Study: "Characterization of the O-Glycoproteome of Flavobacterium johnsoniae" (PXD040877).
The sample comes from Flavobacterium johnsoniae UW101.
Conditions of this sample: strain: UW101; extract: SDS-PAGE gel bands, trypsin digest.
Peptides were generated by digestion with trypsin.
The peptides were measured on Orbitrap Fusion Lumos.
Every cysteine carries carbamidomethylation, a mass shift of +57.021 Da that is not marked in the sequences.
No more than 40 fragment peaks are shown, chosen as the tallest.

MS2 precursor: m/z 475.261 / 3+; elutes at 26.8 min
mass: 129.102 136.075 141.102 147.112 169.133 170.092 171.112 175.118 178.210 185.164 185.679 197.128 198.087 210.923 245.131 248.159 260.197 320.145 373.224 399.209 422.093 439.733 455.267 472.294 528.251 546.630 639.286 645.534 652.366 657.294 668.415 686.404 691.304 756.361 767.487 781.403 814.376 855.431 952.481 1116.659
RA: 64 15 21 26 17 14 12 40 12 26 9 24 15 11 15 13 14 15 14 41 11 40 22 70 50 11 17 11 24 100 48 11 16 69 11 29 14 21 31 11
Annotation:
| m/z | ion |
|---|---|
| 175.118 | y1 +R |
| 399.209 | y3 +SH |
| 528.251 | y4 +E |
| 657.294 | y5 +E |
| 756.361 | y6 +V |
| 855.431 | y7 +V |
| 952.481 | y8 +P |
| 373.224 | b3 +KML |
| 472.294 | b4 +V |
| 668.415 | b6 +PV |
| 767.487 | b7 +V |
| 639.286 | y5-H2O |
| 320.145 | y5-H2O^2+ |
| 455.267 | b4-NH3 |
| 169.133 | internal VP-CO |
| 197.128 | internal VP |
| 245.131 | internal ML |
Candidate: KMLVPVVEESHR 0.99
Theoretical neutral mass: 1422.7653 Da
Matched intensity: 59%
Backbone bonds with an ion: 8 of 11
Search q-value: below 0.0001
Protein's organism: Flavobacterium johnsoniae
Order not fixed by the main ion series: K1-L3, S10-H11